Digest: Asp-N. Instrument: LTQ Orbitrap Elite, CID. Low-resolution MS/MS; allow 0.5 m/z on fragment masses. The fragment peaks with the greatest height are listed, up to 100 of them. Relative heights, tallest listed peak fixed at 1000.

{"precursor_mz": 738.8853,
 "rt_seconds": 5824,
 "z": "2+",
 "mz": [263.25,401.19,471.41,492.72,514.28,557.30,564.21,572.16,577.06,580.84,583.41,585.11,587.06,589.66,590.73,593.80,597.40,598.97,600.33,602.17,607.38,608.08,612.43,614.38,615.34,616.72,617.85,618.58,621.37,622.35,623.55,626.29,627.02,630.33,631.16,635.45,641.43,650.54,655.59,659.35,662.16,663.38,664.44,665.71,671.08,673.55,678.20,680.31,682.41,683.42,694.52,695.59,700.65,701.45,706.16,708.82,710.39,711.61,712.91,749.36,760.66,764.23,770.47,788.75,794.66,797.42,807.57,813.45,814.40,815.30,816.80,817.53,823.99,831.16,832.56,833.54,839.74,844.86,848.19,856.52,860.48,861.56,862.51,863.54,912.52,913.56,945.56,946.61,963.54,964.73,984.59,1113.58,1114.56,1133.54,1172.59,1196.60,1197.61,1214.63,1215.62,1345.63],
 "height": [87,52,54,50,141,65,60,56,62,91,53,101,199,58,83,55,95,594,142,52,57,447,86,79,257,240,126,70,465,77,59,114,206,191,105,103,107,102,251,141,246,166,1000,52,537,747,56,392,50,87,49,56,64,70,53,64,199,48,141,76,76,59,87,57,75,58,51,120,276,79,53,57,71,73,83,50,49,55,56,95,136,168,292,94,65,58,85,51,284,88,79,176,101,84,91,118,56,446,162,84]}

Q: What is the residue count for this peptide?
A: 13 residues long.

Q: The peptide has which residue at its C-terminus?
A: Leucine or isoleucine, i.e. L/I.

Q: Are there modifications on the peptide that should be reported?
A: No.

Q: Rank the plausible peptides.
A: DDIGLTLQKETMI (99%)

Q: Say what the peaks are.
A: 263.25 y2 | 401.19 b4 | 514.28 b5 | 597.40 b6-H2O | 598.97 b11-H2O++ | 608.08 b11++ | 615.34 b6 | 621.37 y5 | 622.35 y5 13C | 673.55 b12++ | 710.39 b7-H2O | 749.36 y6 | 856.52 b8 | 862.51 y7 | 863.54 y7 13C | 945.56 y8-H2O | 963.54 y8 | 964.73 y8 13C | 984.59 b9 | 1113.58 b10 | 1114.56 b10 13C | 1133.54 y10 | 1196.60 b11-H2O | 1214.63 b11 | 1215.62 b11 13C | 1345.63 b12

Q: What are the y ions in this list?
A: y2, y5, y6, y7, y8 and y10.

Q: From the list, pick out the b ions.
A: b4, b5, b6, b8, b9, b10, b11 and b12.